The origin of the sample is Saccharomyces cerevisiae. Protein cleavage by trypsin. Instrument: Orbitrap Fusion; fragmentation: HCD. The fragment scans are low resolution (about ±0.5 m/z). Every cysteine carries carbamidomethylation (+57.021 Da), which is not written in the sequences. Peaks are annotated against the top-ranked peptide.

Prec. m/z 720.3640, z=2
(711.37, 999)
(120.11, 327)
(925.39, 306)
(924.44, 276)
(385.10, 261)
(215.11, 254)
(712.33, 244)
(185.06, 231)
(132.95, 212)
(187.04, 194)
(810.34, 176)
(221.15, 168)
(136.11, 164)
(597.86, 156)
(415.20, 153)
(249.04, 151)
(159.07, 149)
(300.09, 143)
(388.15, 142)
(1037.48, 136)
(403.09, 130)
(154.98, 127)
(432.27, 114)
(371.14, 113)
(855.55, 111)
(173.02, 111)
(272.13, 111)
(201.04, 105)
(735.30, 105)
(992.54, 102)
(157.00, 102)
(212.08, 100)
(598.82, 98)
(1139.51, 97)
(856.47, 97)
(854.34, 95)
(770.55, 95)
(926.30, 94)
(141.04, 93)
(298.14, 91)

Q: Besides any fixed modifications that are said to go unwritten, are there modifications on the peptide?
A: Yes, record a heavy SILAC label on R12.

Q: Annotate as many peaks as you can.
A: 185.06 is y1+ +R(+10) | 272.13 is y2+ +S | 371.14 is y3+ +V | 810.34 is y7+ | 924.44 is y8+ +N | 1037.48 is y9+ +L | 403.09 is b3+ +EIC | 385.10 is b3-H2O+ | 215.11 is a2+

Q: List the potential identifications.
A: EICLNVPNEVSR(+10)
Match probability: 99%

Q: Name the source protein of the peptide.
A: Ribosome biogenesis ATPase RIX7 (RIX7, Q07844), residues 372 to 383.